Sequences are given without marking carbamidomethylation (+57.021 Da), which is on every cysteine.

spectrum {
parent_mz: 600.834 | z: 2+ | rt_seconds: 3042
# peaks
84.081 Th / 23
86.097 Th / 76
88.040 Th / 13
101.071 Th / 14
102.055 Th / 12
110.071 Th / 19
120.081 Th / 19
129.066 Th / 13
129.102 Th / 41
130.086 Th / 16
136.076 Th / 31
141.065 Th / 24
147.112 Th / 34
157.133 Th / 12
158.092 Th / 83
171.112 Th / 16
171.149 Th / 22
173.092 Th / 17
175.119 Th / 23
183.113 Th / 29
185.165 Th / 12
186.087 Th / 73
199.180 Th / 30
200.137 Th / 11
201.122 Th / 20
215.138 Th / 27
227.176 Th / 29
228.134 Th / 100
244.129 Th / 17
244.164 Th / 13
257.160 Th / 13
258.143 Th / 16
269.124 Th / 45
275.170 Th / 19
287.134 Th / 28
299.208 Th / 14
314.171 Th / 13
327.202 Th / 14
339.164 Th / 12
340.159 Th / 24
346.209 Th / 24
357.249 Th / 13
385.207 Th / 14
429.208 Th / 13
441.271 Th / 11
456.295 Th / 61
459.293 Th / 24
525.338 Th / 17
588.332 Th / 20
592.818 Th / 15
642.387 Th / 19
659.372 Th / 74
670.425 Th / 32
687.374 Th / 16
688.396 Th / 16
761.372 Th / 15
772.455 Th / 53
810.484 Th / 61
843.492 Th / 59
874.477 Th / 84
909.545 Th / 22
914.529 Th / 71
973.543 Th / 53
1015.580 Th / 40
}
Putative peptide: NATAAIAELAQK [99%]
Modified residues: none | Theoretical neutral mass: 1199.6510 Da | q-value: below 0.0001 | Species: Nasonia vitripennis | Order not fixed by the main ion series: N1-A2
Peaks accounted for: Imm-K-NH3 = 84.08 | Imm-L/I = 86.10 | Imm-Q = 101.07 | Imm-E = 102.06 | y1-H2O = 129.10 | y1-NH3 = 130.09 | y1 = 147.11 | a2 = 158.09 | int AT = 173.09 | b2 = 186.09 | int ATA = 244.13 | y2-H2O = 257.16 | y2-NH3 = 258.14 | b3-H2O = 269.12 | y2 = 275.17 | b3 = 287.13 | int IAE = 314.17 | int AAIA = 327.20 | b4-H2O = 340.16 | y3 = 346.21 | int AIAE = 385.21 | b5 = 429.21 | y4 = 459.29 | y5 = 588.33 | y6 = 659.37 | y7 = 772.46 | y8 = 843.49 | y9 = 914.53 | y10 = 1015.58

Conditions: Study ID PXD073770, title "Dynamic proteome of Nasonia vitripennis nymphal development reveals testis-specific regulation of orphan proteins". Sample organism: Nasonia vitripennis. Digested with trypsin. The instrument used was Q Exactive HF.